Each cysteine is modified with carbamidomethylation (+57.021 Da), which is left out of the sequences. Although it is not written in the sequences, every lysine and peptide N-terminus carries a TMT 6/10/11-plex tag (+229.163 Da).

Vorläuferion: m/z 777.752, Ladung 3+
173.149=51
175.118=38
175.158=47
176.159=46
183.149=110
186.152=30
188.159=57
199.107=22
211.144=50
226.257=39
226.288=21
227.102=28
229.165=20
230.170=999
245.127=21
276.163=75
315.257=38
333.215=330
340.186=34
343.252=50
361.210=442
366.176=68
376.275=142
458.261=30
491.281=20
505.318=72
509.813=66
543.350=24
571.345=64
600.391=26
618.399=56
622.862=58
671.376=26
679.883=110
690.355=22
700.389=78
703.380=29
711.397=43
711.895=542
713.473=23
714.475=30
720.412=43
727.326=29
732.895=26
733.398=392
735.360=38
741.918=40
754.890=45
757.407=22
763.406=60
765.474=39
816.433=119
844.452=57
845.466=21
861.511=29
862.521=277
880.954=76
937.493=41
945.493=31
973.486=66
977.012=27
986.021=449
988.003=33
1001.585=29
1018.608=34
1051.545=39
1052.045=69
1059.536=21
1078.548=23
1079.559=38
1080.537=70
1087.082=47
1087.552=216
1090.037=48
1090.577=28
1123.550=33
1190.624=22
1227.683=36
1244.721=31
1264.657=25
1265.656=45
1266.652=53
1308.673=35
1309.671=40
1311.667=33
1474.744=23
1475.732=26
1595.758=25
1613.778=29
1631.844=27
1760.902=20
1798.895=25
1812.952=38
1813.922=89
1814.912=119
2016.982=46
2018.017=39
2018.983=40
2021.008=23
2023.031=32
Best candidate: MPIEGSENPERPFLEK 99%
PTMs: only the fixed ones; Chemical formula: C98[13C]8H169N23[15N]2O31S; Theoretical neutral mass: 2330.2346 Da; Backbone bonds with an ion: 14 of 15; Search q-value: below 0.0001; From protein: Cyclin-T1 (CCNT1, O60563); Position in protein: 439-454; Protein's organism: Homo sapiens; Precursor neutral mass: 2330.234 Da; Order not fixed by the main ion series: P9-E10
Fragment assignments: 230.170 is cleaved tag, 986.021 is y15^2+, 361.210 is b1, 333.215 is a1, 862.521 is y5, 376.275 is y1, 816.433 is y12^2+, 679.883 is y9^2+, 700.389 is b4, 880.954 is y13^2+, 505.318 is y2, 509.813 is y6^2+, 973.486 is b7, 571.345 is b3, 622.862 is y8^2+, 844.452 is b6, 618.399 is y3, 937.493 is y14^2+, 765.474 is y4, 735.360 is b11^2+, 1227.683 is y8-17, 340.186 is int(PIE), 1018.608 is y6, 945.493 is a7, 1244.721 is y8, 458.261 is b2, 1001.585 is y6-17, 977.012 is y15-18^2+, 1631.844 is y12, 600.391 is y3-18, 671.376 is y9-17^2+, 543.350 is a3, 757.407 is b5, 1760.902 is y13

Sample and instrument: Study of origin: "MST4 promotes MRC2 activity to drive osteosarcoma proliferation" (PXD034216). Organism(s): Homo sapiens. Sample details: strain: SaOS-2; material: osteosarcoma cells; tmt mix: MST4 overexpression and empty vector control, three replicates each. Digestion was done with trypsin. Setup: Orbitrap Fusion, HCD.